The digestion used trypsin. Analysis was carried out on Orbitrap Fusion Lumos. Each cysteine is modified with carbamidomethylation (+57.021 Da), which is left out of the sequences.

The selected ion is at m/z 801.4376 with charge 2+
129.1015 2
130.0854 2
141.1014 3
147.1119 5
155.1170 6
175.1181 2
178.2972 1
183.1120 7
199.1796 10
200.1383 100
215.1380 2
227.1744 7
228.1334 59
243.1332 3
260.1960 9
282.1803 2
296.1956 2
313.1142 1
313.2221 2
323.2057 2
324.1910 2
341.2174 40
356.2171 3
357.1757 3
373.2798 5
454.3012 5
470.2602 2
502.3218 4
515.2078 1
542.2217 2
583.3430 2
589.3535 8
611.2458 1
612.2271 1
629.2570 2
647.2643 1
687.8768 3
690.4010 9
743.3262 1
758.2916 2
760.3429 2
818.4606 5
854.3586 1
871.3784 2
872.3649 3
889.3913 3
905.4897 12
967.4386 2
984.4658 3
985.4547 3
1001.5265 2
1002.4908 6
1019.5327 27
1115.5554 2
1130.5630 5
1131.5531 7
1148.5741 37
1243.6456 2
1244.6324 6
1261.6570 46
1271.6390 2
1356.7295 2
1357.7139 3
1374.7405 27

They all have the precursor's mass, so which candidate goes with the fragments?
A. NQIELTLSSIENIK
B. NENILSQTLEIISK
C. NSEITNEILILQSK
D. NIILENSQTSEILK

D
Count of matched b and y ions: 2 for A, 2 for B, 1 for C and 17 for D.

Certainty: 0.99
Annotation:
200.1383,a2+
228.1334,b2+
1261.6570,y11+
341.2174,b3+
1148.5741,y10+
1019.5327,y9+
1374.7405,y12+
905.4897,y8+
199.1796,internal-II-CO
690.4010,y6+
260.1960,y2+
589.3535,y5+
227.1744,internal-II
1131.5531,y10-NH3+
1244.6324,y11-NH3+
818.4606,y7+
147.1119,y1+
373.2798,y3+
1130.5630,y10-H2O+
454.3012,b4+
502.3218,y4+
243.1332,internal-LE
687.8768,y12++
1357.7139,y12-NH3+
356.2171,internal-ILE
357.1757,internal-LEN
470.2602,internal-ILEN
324.1910,b3-NH3+
313.2221,a3+
583.3430,b5+
1243.6456,y11-H2O+
130.0854,y1-NH3+
323.2057,b3-H2O+
129.1015,y1-H2O+
1356.7295,y12-H2O+
1001.5265,y9-H2O+
215.1380,internal-LE-CO